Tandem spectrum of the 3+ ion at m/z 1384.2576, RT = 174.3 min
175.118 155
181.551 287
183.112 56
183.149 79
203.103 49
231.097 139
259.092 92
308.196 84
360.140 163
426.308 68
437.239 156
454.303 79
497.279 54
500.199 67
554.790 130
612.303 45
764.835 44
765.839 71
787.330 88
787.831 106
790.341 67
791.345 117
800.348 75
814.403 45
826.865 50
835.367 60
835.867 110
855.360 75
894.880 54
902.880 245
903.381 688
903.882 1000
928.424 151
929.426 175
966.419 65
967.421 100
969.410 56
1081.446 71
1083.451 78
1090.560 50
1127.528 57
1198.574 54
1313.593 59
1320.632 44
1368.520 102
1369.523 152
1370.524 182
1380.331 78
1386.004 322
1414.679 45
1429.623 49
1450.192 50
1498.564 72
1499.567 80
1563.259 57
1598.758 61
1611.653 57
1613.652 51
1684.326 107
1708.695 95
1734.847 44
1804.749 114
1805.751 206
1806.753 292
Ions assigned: a5 (426.31), b5 (454.30), y16++ (902.88), b9 (928.42), b9 iso1 (929.43), y8 (966.42), y9 (1081.45), y12 (1368.52), y12 iso1 (1369.52), y12 iso2 (1370.52), y16 (1804.75), y16 iso1 (1805.75), y16 iso2 (1806.75)
Candidates:
1. LGLGIDEDDPTADDTSAAVTEEMPPLEGDDDTSRMEEVD | uncertain, 60%
2. anything else | uncertain, 40%

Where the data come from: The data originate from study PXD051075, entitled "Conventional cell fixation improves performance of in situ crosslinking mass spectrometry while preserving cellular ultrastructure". Species listed for the study: Escherichia coli and Homo sapiens. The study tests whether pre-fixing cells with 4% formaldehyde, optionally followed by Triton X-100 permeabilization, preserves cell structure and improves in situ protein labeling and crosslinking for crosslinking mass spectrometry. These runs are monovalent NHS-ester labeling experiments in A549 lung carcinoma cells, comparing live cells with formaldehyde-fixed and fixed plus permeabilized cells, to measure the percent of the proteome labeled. The sample: strain: A549; material: cells; treatment: no fixation; dose: 1 mM labeling reagent; time: 30 min labeling; medium: Ham's F-12K with 10% FBS. Proteins were proteolysed with trypsin. Spectra were recorded on Orbitrap Eclipse using HCD fragmentation.